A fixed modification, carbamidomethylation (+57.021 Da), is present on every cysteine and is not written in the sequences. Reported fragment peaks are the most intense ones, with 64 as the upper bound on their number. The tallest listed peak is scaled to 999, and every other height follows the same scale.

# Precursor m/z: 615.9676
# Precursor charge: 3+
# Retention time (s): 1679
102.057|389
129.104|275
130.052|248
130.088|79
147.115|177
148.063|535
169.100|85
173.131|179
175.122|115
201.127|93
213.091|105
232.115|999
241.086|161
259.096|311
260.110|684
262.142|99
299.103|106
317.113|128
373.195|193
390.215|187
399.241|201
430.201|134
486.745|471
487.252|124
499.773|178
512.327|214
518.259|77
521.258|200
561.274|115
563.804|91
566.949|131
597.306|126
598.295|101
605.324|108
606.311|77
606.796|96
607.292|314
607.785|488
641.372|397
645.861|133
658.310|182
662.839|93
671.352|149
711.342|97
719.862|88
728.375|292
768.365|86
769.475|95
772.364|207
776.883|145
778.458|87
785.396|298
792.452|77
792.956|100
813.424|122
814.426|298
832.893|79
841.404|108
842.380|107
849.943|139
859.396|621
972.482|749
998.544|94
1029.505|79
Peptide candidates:
1) RIELEKNDQTNNNEE [very strong, 99%]
Modified residues: none
Chemical formula: C73H120N24O32
Calculated mass: 1844.8500 Da
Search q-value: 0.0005
Organism: Carnobacterium divergens
Precursor neutral mass: 1844.881 Da
Residues the ladder does not order: R1-E3, N7-D8, T10-N11
Annotation: 102.06 imm(E); 130.05 y1-H2O; 148.06 y1; 259.10 y2-H2O; 399.24 b3; 499.77 b8^2; 512.33 b4; 563.80 b9^2; 605.32 b10-H2O^2; 641.37 b5; 662.84 b11-NH3^2; 671.35 b11^2; 719.86 b12-NH3^2; 728.38 b12^2; 769.48 b6; 776.88 b13-NH3^2; 785.40 b13^2; 841.40 b14-NH3^2; 998.54 b8
Probably co-isolated: CVLSNHMSQR, charge 2, m/z 616.30; its peaks: 175.12 y1; 260.11 b2; 373.20 b3; 390.22 y3; 521.26 y4; 772.36 y6; 842.38 b7; 859.40 y7; 972.48 y8

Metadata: Sample details: material: bacterial cells; medium: meat simulation medium; time: exponential growth phase. Protease for the digest: trypsin. Mass spectrometer Q Exactive HF-X, fragmentation HCD.